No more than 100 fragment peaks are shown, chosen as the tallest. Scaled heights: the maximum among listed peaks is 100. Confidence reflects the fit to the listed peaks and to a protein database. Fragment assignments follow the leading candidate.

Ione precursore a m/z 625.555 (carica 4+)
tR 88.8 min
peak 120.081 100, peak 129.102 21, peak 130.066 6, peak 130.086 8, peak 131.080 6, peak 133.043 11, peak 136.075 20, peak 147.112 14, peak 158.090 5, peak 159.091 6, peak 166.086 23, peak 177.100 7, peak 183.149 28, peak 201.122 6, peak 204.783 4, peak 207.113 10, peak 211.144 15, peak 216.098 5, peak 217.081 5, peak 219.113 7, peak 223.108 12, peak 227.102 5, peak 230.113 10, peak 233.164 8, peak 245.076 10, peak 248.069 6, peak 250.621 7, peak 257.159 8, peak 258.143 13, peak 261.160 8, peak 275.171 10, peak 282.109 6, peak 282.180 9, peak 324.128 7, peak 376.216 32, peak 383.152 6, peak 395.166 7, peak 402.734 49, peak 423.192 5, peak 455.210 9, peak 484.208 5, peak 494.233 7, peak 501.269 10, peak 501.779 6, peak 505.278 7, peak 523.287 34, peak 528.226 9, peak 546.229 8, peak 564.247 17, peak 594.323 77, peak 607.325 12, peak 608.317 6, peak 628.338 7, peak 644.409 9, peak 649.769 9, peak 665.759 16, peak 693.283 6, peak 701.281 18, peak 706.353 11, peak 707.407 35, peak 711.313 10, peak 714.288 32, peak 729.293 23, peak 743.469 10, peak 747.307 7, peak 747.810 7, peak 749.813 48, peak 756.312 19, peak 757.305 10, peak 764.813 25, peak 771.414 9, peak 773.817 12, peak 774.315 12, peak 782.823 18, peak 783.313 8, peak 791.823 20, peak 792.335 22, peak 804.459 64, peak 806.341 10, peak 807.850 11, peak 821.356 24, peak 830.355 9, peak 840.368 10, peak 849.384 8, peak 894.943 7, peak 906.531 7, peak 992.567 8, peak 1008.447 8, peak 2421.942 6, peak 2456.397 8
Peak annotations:
147.11 → y(1) +K
275.17 → y(2) +Q
376.22 → y(3) +T
523.29 → y(4) +F
594.32 → y(5) +A
707.41 → y(6) +L
804.46 → y(7) +P
402.73 → y(7) 2+
771.41 → y(14) 2+
894.94 → y(16) 2+ +SC(cam)
564.25 → b(4)
711.31 → b(5) +F
756.31 → b(12) 2+
791.82 → b(13) 2+ +A
528.23 → b(13) 3+
129.10 → y(1)-H2O
130.09 → y(1)-NH3
257.16 → y(2)-H2O
258.14 → y(2)-NH3
505.28 → y(4)-H2O
747.31 → b(12)-H2O 2+
747.81 → b(12)-NH3 2+
782.82 → b(13)-H2O 2+
783.31 → b(13)-NH3 2+
183.15 → internal-LP-CO
211.14 → internal-LP
217.08 → internal-DT
219.11 → internal-AF
230.11 → internal-TQ
248.07 → internal-SC(cam)
282.18 → internal-ALP
324.13 → internal-GHE
395.17 → internal-GHEA
120.08 → imm(F)
133.04 → imm(C(cam))
Sequence: K(hex)GDTFSC(cam)MVGHEALPLAFTQK, moderate
Observed mass: 2498.191 Da

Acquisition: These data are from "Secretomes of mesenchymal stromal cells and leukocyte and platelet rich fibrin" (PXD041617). The sample was obtained from Homo sapiens. Proteolysis: trypsin. Instrument: LTQ Orbitrap Elite; fragmentation: HCD.